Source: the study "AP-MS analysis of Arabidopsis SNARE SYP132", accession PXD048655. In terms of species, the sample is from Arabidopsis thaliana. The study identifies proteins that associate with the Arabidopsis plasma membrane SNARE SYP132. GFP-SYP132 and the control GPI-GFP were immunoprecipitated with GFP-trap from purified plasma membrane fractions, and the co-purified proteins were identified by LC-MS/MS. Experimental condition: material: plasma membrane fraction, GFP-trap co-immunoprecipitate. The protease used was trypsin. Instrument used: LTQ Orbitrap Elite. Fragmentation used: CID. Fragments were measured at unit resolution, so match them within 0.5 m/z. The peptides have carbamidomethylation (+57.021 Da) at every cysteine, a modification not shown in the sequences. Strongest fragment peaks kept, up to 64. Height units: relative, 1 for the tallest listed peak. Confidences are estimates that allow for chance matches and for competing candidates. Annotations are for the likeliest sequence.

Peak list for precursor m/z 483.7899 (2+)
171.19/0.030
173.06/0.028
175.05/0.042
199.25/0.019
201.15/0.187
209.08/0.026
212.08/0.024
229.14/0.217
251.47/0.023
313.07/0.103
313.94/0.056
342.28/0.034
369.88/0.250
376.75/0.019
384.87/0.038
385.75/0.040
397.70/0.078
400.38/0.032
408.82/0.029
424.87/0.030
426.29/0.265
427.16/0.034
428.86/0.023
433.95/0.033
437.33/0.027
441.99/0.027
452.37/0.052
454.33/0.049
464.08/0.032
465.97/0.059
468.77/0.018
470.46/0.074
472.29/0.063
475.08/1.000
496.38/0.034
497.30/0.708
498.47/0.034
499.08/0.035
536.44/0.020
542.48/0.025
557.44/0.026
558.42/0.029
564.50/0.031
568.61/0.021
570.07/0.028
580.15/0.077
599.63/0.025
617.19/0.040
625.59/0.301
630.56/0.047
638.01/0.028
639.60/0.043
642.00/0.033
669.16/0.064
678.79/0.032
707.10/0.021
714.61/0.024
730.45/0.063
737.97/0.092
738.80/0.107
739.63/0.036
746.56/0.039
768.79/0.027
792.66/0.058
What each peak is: 175.05 (y1) | 201.15 (a2) | 229.14 (b2) | 313.07 (y5(2+)) | 342.28 (b3) | 369.88 (y6(2+)) | 400.38 (y3) | 426.29 (y7(2+)) | 452.37 (b4-18) | 470.46 (b4) | 475.08 (p-18(2+)) | 497.30 (y4) | 498.47 (y4 M+1) | 625.59 (y5) | 738.80 (y6) | 739.63 (y6 M+1) | 792.66 (b7)
Potential peptides:
  DIIKPPQR: 99%
Modifications: none | Formula: C43H75N13O12 | Theoretical neutral mass: 965.5658 Da | Precursor mass error: -0.6 ppm | Bond coverage: 6 of 7 | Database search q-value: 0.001 | Order not fixed by the main ion series: P6-Q7